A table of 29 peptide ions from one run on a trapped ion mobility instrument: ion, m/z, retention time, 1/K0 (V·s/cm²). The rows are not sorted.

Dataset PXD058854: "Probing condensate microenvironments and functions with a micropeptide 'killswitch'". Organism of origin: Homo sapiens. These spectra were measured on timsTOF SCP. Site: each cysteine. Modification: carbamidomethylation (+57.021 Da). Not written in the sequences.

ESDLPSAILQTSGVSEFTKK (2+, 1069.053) RT 44.6 min; 1/K0 = 1.301
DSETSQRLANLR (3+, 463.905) RT 19.4 min; 1/K0 = 0.764
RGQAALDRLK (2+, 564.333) RT 13.8 min; 1/K0 = 0.913
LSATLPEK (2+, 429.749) RT 23.5 min; 1/K0 = 0.765
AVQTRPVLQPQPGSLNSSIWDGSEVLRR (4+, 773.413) RT 42.1 min; 1/K0 = 1.006
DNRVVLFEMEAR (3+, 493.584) RT 38.5 min; 1/K0 = 0.774
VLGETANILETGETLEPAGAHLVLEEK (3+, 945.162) RT 50.0 min; 1/K0 = 1.109
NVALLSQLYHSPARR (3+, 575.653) RT 35.0 min; 1/K0 = 0.836
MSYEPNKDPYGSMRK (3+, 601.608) RT 18.5 min; 1/K0 = 0.872
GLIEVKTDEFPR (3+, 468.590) RT 34.2 min; 1/K0 = 0.786
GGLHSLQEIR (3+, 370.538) RT 21.7 min; 1/K0 = 0.713
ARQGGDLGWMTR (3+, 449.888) RT 26.2 min; 1/K0 = 0.723
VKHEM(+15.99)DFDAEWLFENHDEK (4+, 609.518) RT 37.7 min; 1/K0 = 0.892
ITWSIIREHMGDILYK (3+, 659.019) RT 46.8 min; 1/K0 = 0.890
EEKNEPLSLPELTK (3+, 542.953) RT 36.2 min; 1/K0 = 0.840
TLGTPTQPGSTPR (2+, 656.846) RT 17.4 min; 1/K0 = 0.948
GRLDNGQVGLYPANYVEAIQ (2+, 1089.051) RT 44.8 min; 1/K0 = 1.227
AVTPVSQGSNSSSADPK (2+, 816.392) RT 14.0 min; 1/K0 = 1.042
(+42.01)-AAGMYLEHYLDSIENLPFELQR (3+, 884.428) RT 64.1 min; 1/K0 = 1.014
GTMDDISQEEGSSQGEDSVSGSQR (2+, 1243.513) RT 20.9 min; 1/K0 = 1.263
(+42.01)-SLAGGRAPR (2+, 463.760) RT 15.4 min; 1/K0 = 0.860
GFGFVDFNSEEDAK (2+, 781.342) RT 41.8 min; 1/K0 = 1.043
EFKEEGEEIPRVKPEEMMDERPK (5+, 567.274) RT 29.7 min; 1/K0 = 0.845
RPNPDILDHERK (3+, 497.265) RT 14.6 min; 1/K0 = 0.818
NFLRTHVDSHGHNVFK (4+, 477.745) RT 20.2 min; 1/K0 = 0.798
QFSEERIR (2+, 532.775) RT 14.9 min; 1/K0 = 0.888
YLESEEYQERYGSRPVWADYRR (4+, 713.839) RT 30.0 min; 1/K0 = 0.957
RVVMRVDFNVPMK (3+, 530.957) RT 35.3 min; 1/K0 = 0.854
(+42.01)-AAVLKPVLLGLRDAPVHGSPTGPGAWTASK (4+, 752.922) RT 54.0 min; 1/K0 = 0.974